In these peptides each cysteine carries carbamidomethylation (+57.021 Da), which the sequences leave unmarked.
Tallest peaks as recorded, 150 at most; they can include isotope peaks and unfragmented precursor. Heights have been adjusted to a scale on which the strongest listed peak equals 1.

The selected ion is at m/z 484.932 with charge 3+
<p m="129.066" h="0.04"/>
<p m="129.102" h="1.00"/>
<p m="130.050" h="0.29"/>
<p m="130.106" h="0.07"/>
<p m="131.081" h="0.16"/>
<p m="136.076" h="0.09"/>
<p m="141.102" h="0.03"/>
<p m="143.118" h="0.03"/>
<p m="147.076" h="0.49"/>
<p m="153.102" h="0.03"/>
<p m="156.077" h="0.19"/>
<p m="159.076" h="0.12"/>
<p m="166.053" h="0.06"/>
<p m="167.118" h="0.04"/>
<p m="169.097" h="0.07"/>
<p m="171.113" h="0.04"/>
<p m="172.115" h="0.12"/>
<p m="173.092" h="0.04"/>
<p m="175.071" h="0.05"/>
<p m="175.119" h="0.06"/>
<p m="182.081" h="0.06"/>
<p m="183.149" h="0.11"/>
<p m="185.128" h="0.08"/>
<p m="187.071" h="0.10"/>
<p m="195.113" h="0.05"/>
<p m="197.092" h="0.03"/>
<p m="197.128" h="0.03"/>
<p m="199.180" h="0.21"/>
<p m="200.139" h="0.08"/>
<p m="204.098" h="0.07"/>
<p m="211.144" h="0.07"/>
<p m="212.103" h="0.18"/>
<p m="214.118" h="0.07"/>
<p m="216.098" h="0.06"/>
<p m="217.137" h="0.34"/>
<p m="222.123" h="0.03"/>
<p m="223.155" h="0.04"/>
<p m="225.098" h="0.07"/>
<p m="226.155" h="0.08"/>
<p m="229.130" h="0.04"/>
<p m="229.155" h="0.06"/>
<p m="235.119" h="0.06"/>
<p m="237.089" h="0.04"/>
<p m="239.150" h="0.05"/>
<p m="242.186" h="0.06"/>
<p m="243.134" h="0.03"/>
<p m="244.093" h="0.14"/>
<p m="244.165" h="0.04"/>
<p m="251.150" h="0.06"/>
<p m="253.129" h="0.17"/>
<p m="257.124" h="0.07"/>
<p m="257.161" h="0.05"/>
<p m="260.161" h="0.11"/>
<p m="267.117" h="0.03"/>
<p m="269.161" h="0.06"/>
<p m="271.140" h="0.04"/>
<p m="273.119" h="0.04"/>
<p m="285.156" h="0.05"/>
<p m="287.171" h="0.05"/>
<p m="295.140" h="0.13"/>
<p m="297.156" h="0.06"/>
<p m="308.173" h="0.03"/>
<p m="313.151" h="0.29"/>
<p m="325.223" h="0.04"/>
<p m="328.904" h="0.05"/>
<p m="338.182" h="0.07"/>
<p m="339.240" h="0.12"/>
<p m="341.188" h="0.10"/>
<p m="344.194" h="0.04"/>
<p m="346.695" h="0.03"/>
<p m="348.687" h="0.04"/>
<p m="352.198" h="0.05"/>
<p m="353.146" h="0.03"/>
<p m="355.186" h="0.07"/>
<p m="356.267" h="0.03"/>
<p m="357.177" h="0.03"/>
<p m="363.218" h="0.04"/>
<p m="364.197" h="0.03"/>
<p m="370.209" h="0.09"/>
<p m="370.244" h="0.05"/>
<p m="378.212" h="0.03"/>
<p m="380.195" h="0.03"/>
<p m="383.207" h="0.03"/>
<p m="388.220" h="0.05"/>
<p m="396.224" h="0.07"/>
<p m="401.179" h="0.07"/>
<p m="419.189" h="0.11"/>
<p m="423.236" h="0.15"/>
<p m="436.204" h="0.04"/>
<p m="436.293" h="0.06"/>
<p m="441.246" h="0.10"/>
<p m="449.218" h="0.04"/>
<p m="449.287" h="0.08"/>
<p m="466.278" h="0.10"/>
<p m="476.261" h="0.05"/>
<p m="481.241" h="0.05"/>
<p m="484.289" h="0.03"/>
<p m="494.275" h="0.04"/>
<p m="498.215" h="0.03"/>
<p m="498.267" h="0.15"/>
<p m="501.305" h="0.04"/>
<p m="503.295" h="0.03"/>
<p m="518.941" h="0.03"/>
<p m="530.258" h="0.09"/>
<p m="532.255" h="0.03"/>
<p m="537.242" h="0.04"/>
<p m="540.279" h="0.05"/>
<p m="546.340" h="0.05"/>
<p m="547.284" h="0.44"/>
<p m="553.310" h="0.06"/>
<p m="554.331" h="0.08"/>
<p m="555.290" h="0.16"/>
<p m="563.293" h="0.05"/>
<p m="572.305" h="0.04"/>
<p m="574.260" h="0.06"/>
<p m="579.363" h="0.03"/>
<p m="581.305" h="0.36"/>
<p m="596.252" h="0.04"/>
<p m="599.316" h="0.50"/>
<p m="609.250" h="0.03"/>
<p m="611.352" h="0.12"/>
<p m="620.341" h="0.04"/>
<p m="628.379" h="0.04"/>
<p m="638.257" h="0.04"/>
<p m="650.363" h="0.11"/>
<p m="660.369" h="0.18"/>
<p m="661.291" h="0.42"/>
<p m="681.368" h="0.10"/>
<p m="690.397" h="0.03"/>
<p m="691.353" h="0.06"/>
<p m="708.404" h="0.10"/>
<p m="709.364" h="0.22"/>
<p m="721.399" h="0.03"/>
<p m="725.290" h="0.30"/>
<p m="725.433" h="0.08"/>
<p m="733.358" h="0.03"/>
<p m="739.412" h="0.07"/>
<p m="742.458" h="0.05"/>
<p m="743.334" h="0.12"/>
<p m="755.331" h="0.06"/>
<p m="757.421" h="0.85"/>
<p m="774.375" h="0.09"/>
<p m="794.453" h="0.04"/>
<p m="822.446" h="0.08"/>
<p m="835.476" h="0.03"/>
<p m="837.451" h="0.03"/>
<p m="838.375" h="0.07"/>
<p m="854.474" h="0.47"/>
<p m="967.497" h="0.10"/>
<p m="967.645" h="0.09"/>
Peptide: SAKPNTPPIKQSGQ (99%)
Molecular formula: C62H105N19O21 | Monoisotopic mass: 1451.7732 Da | Bond coverage: 10 of 13 | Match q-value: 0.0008 | Source protein: C-type LECtin (clec-56, Q19230) | Location: 270-283 | Organism: Caenorhabditis elegans
Assigned peaks: 147.076 = y1 | 204.098 = y2 | 419.189 = y4 | 547.284 = y5 | 660.369 = y6 | 757.421 = y7 | 854.474 = y8 | 159.076 = b2 | 287.171 = b3 | 498.267 = b5 | 599.316 = b6 | 348.687 = b7++ | 129.066 = y1-H2O | 130.050 = y1-NH3 | 187.071 = y2-NH3 | 273.119 = y3-H2O | 401.179 = y4-H2O | 530.258 = y5-NH3 | 739.412 = y7-H2O | 370.209 = y7-H2O++ | 837.451 = y8-NH3 | 269.161 = b3-H2O | 481.241 = b5-NH3 | 581.305 = b6-H2O | 131.081 = a2 | 295.140 = int. PNT-H2O | 313.151 = int. PNT | 339.240 = int. PIK | 344.194 = int. KQS | 370.244 = int. IKQ | 436.293 = int. PPIK | 441.246 = int. KPNT | 554.331 = int. PIKQS | 611.352 = int. PIKQSG | 620.341 = int. PNTPPI

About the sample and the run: Sample: Caenorhabditis elegans. Conditions of this sample: strain: syp-4::ha(ie29); gfp::cosa-1(meIs8); genotype: HA-tagged SYP-4, GFP-tagged COSA-1; material: meiotic nuclei from germline; time: young adult (48 hours after L1); medium: peptone-enriched nematode growth medium with E. coli OP50; treatment: bait: anti-HA antibody (SYP-4::HA); extract: anti-HA immunoprecipitation, in-gel digestion. Enzyme used for proteolysis: chymotrypsin.